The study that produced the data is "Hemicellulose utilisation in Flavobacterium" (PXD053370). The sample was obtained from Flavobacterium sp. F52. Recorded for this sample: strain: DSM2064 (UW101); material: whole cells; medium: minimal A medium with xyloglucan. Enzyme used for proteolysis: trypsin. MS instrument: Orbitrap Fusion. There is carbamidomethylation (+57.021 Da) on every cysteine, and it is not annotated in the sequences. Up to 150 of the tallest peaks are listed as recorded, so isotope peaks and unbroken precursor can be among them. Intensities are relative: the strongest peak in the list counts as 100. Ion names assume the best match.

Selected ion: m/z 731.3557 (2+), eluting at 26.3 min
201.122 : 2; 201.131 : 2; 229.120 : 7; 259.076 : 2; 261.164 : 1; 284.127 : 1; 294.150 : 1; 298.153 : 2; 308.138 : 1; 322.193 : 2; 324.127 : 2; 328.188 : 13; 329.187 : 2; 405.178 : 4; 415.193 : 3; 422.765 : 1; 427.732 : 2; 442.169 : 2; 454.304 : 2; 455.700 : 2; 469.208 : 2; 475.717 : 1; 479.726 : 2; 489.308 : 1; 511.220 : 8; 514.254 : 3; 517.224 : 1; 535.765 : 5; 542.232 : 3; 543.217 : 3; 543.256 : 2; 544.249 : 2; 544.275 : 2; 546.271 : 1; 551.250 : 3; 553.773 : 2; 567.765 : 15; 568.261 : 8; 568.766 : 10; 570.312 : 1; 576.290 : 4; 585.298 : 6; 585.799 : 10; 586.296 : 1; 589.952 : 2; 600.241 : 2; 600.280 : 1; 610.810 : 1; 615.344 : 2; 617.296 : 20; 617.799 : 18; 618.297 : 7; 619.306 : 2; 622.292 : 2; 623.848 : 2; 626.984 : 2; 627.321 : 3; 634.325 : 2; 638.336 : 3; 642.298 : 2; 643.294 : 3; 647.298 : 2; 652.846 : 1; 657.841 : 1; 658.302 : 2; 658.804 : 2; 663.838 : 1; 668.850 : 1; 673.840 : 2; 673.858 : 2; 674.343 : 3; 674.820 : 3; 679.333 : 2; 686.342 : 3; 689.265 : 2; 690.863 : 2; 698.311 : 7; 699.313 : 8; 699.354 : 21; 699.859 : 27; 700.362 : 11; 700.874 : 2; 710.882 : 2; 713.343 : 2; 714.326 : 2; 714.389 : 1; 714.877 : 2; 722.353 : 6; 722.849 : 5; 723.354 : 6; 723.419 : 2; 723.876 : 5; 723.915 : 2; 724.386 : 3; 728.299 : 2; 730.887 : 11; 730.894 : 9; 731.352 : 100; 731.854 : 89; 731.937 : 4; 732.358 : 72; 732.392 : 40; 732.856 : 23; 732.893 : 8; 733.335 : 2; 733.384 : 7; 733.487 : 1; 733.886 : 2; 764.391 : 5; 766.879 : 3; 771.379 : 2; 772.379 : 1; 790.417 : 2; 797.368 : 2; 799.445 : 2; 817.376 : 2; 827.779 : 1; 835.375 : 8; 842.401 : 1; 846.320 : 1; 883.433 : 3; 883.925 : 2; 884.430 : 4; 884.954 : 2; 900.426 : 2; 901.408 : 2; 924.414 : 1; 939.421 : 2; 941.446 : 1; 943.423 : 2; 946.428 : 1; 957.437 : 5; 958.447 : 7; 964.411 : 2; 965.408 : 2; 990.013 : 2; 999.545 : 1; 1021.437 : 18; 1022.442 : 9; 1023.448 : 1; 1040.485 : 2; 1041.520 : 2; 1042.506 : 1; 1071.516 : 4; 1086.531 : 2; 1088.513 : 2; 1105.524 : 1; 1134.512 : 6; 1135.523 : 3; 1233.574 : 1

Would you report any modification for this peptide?
Yes. Modification(s): oxidation on M11.

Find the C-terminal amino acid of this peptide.
K, that is, lysine.

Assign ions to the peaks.
a2 201.122
b2 229.120
y2 294.150
internal GEH 324.127
b3 328.188
y3-NH3 405.178
y8++ 511.220
y9-CH4SO++ 535.765
internal HFEQ 542.232
internal EHFE 543.217
y4 551.250
y9++ 567.765
y10-CH4SO++ 585.298
y10++ 617.296
y10++ isotope 617.799
y10++ 2nd isotope 618.297
b6 627.321
b11++ 658.302
b11++ isotope 658.804
y11++ 673.840
y11++ isotope 674.343
y5 698.311
p-CH4SO++ 699.354
p-CH4SO++ isotope 699.859
p-CH4SO++ 2nd isotope 700.362
p-H2O++ 722.353
p-H2O++ isotope 722.849
p-H2O++ 2nd isotope 723.354
p++ 731.352
p++ isotope 731.854
p++ 2nd isotope 732.358
p++ 3rd isotope 732.856
b7 764.391
y6-CH4SO 771.379
y6-CH4SO isotope 772.379
y6-H2O 817.376
y6 835.375
y8-CH4SO 957.437
y7 964.411
y7 isotope 965.408
y8 1021.437
y8 isotope 1022.442
y8 2nd isotope 1023.448
b9 1040.485
y9 1134.512
y9 isotope 1135.523
y10 1233.574

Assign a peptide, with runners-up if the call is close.
DIVLGEHFEQM[Oxidation]K
Estimated confidence: secure

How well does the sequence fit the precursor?
m/z (calc) = 731.3558; error = -0.1 ppm.